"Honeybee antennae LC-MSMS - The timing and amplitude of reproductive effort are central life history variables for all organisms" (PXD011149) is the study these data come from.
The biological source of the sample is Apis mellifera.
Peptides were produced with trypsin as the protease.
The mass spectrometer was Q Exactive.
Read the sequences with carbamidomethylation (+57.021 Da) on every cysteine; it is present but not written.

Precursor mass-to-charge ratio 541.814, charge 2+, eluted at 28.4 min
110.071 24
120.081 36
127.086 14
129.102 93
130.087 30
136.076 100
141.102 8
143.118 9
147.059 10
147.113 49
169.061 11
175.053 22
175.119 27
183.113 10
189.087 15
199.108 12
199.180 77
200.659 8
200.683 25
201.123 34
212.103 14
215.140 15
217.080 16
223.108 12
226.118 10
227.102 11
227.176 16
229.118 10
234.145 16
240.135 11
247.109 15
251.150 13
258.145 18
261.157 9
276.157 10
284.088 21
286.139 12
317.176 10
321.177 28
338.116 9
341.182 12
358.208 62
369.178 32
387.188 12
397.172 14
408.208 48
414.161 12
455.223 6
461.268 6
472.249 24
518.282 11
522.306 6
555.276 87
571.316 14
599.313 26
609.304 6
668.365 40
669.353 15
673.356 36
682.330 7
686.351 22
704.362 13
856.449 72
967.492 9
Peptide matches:
  IIGIDVNPNK: 99%
Mods: none
Theoretical neutral mass: 1081.6132 Da
Explained intensity: 34%
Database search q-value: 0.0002
Source protein: S-(hydroxymethyl)glutathione dehydrogenase (409773, A0A7M7TF27)
Taxon: Apis mellifera
Precursor neutral mass: 1081.613 Da
Fragment annotation:
129.102	y(1)-H2O
130.087	y(1)-NH3
147.113	y(1)
199.180	a(2)
227.176	b(2)
261.157	y(2)
286.139	int GID
341.182	y(3)-NH3
358.208	y(3)
455.223	y(4)-NH3
472.249	y(4)
571.316	y(5)
686.351	y(6)
856.449	y(8)